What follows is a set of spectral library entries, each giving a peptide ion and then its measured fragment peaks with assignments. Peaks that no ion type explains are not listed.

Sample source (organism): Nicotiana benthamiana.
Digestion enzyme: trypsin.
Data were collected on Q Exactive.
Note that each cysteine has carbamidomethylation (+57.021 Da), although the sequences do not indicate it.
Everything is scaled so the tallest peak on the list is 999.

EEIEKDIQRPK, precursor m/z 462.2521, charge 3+
102.055 | 248 <a1>
129.102 | 999 <y1-H2O>
130.086 | 115 <y1-NH3>
147.112 | 164 <y1>
231.097 | 98 <a2>
241.081 | 123 <b2-H2O>
400.268 | 116 <y3>
442.768 | 188 <y7^2>
456.582 | 98 <precursor-NH3^3>
498.284 | 176 <y8-H2O^2>
507.291 | 230 <y8^2>
528.326 | 224 <y4>
563.830 | 209 <y9^2>
641.407 | 91 <y5>
726.328 | 105 <b6-H2O>
756.436 | 240 <y6>
Estimated confidence: 0.99